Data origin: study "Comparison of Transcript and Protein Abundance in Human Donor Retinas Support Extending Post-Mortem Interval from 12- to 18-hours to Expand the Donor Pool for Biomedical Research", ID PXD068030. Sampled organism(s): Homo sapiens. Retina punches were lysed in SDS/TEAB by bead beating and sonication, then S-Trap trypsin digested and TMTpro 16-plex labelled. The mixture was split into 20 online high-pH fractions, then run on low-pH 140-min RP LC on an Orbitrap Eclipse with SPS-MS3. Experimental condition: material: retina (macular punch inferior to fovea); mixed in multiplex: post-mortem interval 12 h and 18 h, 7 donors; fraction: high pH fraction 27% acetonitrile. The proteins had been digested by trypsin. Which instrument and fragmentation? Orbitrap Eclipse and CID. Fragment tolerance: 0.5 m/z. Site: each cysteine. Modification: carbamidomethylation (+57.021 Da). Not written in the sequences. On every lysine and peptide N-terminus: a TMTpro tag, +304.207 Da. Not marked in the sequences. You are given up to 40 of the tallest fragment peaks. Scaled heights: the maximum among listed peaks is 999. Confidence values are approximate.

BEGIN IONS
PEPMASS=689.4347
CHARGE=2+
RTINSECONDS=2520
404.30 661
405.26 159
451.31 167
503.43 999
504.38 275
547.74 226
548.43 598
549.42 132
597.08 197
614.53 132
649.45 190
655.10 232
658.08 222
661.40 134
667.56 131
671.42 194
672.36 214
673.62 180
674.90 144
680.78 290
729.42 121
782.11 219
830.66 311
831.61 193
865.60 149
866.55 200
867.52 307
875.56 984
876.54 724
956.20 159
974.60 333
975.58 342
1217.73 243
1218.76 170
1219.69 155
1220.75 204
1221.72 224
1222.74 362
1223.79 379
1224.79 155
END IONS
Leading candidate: VVPETPK 98%
PTMs: only the fixed ones; Theoretical neutral mass: 1376.8524 Da; Mass error: +1.7 ppm; Explained intensity: 47%; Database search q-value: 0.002; From protein: APC membrane recruitment protein 2 (AMER2, Q8N7J2); Location: 468-474; Neutral mass: 1376.855 Da
Fragment assignments: 404.30 [b_1] | 405.26 [b_1 M+1] | 451.31 [y_1] | 503.43 [b_2] | 504.38 [b_2 M+1] | 548.43 [y_2] | 549.42 [y_2 M+1] | 649.45 [y_3] | 680.78 [p-18^2+] | 729.42 [b_4] | 830.66 [b_5] | 831.61 [b_5 M+1] | 875.56 [y_5] | 974.60 [y_6]